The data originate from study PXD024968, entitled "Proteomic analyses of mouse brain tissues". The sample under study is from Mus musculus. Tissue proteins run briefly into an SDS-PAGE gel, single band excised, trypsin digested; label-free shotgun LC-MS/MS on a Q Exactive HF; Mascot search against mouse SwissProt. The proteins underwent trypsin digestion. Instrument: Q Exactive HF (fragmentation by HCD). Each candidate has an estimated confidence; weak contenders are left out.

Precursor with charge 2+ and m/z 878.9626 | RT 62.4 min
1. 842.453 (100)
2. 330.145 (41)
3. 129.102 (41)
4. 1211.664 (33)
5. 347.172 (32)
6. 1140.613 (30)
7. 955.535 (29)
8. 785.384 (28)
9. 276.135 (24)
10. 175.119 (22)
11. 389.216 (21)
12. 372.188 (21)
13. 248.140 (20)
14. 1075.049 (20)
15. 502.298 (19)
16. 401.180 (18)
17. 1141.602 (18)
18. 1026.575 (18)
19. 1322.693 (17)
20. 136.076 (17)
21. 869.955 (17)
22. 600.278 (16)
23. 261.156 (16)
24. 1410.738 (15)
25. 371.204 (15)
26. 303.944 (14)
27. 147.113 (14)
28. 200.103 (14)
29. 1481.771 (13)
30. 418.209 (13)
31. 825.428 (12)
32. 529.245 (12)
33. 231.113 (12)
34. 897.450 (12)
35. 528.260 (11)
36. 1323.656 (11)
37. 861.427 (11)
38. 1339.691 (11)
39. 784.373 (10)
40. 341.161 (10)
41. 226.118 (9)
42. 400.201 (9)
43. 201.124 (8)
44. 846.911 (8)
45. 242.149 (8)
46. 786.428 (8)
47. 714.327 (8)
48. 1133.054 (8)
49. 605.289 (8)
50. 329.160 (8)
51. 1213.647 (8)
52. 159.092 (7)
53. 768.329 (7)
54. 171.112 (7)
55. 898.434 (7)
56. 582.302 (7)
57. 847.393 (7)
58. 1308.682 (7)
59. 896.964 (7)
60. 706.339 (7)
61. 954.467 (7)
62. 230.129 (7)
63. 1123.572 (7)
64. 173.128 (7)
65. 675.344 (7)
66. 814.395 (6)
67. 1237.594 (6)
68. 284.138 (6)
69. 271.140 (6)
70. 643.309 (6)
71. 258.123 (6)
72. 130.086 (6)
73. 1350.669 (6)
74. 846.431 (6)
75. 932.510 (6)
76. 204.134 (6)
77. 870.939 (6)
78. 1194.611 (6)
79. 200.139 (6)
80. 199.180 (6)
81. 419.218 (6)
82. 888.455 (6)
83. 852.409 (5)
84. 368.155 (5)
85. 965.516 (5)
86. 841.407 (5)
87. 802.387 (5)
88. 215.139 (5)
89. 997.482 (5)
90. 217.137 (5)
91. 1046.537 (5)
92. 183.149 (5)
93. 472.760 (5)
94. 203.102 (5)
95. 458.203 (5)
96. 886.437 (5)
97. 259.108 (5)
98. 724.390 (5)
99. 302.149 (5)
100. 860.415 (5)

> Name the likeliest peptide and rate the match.
QFAAQANAIGPWIQNK [near certain]

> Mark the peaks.
842.453 y7+, 330.145 b3-NH3+, 129.102 y1-H2O+, 1211.664 y11+, 347.172 b3+, 1140.613 y10+, 955.535 y8+, 276.135 b2+, 389.216 y3+, 372.188 y3-NH3+, 248.140 a2+, 502.298 y4+, 401.180 b4-NH3+, 1026.575 y9+, 1322.693 y12-NH3+, 869.955 p-H2O++, 600.278 b6-NH3+, 261.156 y2+, 1410.738 y13+, 371.204 y3-H2O+, 147.113 y1+, 200.103 int. AQ, 1481.771 y14+, 418.209 b4+, 825.428 y7-NH3+, 529.245 b5-NH3+, 897.450 b9-H2O+, 528.260 b5-H2O+, 784.373 b8-H2O+, 341.161 int. GPW, 400.201 b4-H2O+, 242.149 int. IQ, 714.327 b7-NH3+, 329.160 b3-H2O+, 159.092 immonium W, 171.112 int. IG, 898.434 b9-NH3+, 284.138 int. PW, 271.140 int. AAQ, 258.123 b2-H2O+, 130.086 y1-NH3+, 802.387 b8+, 259.108 b2-NH3+

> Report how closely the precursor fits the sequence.
A theoretical m/z of 878.9601 puts the error at +2.8 ppm.

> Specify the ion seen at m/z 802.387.
The ion observed at m/z 802.387 is b8+. It represents the first 8 residues (QFAAQANA), charge 1+.

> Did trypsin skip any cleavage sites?
No.